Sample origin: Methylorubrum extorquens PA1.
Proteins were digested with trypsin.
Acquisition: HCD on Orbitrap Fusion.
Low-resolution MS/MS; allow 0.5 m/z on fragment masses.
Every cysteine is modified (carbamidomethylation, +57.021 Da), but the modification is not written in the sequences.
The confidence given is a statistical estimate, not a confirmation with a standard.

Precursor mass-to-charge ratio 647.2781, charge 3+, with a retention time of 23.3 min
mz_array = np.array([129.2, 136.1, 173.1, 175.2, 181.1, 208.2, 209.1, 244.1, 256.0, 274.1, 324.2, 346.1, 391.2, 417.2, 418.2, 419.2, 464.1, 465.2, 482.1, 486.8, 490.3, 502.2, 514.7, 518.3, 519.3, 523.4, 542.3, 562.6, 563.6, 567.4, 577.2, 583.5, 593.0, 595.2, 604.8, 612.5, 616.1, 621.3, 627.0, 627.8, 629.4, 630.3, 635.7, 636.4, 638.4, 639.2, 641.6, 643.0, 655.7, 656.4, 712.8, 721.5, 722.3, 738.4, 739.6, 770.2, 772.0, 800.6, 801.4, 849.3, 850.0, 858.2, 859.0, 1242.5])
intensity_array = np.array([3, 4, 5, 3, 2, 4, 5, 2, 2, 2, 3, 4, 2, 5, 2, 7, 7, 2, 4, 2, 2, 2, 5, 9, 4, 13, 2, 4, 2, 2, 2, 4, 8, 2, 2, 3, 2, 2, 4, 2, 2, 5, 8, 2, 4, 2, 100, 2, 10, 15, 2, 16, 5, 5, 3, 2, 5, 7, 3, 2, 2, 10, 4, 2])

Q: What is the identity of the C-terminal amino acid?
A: Arginine [R].

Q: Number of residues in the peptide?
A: The peptide is 18 residues long.

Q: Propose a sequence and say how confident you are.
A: QPDGTMGERDDGYTAGNR
Confidence: very strong, 99%
Competing matches: -

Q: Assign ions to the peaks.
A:
imm Y 136.1
y1 175.2
b2-H2O 208.2
b3-NH3 324.2
y3 346.1
y4 417.2
b5-NH3 482.1
b9²⁺ 486.8
y5 518.3
y5+i 519.3
b11-H2O²⁺ 593.0
p-H2O³⁺ 641.6
y12²⁺ 655.7
y13²⁺ 721.5
y7 738.4
y7+i 739.6
y14²⁺ 772.0
y15²⁺ 800.6
y16²⁺ 858.2

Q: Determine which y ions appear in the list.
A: y1, y3, y4, y5, y7, y12, y13, y14, y15 and y16.

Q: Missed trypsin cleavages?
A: Missed after R9; count 1.

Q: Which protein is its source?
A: SIMPL domain-containing protein (KEC54_01315, A0AAX3WFN9), residues 101 to 118; it is shared, with other genes numbering 1.

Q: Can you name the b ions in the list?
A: b9.